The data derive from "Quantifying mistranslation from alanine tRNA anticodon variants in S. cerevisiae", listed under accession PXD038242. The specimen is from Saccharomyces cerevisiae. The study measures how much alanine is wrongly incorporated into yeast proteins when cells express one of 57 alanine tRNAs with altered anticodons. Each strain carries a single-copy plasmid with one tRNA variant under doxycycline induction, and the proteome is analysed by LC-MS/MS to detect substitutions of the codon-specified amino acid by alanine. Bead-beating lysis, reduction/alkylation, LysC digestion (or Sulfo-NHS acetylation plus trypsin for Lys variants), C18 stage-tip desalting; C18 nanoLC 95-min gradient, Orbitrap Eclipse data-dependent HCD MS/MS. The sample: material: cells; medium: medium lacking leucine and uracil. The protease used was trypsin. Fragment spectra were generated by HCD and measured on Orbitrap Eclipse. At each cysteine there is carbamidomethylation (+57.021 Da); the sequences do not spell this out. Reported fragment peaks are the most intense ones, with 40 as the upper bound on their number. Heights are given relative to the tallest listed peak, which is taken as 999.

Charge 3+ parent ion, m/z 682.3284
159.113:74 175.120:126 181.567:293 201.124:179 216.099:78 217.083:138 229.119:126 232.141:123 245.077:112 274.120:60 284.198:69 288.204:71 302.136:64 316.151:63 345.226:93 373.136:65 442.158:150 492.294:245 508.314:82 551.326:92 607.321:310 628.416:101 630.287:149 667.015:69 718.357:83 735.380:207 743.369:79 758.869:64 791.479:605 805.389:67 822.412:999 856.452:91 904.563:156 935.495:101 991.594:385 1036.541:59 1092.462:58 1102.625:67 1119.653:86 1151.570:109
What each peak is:
175.120,y1 +R
232.141,y2 +G
345.226,y3 +L
492.294,y4 +F
607.321,y5 +D
735.380,y6 +Q
822.412,y7 +S
935.495,y8 +I
1036.541,y9 +T
1151.570,y10 +D
229.119,b2 +VE
316.151,b3 +S
630.287,b5 +WQ
718.357,y6-NH3
805.389,y7-NH3
1092.462,b9-H2O
201.124,a2
216.099,SQ internal
217.083,ES internal
274.120,SW internal
Peptide matches:
1) VESWQTYDTISQDFLGR: 0.99
Modifications: none; Formula: C91H133N23O31; Calculated monoisotopic mass: 2043.9538 Da; Share of listed intensity explained: 55%; Protein match: Translation initiation factor eIF2B subunit epsilon (GCD6, P32501); Residues: 285-301; Measured neutral mass: 2043.963 Da; Stretches of unproven order: V1-E2, W4-Q5, T6-Y7
Probably co-isolated: DEQSIYNLILR, 2+, precursor 682.37. Ions: b2 245.077, y2 288.204, b3 373.136, y5 628.416, y6 791.479, y7 904.563, y8 991.594, y9 1119.653